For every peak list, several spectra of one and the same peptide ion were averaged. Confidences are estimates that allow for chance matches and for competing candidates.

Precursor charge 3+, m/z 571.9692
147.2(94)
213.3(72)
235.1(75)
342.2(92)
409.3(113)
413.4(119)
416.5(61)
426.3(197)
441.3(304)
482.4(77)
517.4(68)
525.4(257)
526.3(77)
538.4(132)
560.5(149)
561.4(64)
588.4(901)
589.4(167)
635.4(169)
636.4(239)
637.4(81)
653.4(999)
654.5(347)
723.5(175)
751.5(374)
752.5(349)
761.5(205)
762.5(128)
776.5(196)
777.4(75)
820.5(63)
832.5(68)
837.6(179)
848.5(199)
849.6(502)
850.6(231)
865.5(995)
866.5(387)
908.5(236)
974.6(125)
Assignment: RNAVFYNPVQVHNR, probability 99%
Calculated monoisotopic mass: 1712.8859 Da
Cleavages seen: 9 of 13
Annotation: 342.2 [b3]; 409.3 [y3-17]; 413.4 [a4]; 416.5 [y7-18^2]; 426.3 [y3]; 441.3 [b4]; 525.4 [y4]; 526.3 [y4 isotope]; 560.5 [a5]; 588.4 [b5]; 589.4 [b5 isotope]; 635.4 [y5-18]; 653.4 [y5]; 654.5 [y5 isotope]; 723.5 [a6]; 751.5 [b6]; 752.5 [y6]; 761.5 [b13-18^2]; 832.5 [y7-17]; 848.5 [b7-17]; 849.6 [y7]; 850.6 [y7 isotope]; 865.5 [b7]; 866.5 [b7 isotope]

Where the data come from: The sample is from Zea mays. The fragmentation method was HCD. MS2 resolution: low (0.5 m/z tolerance).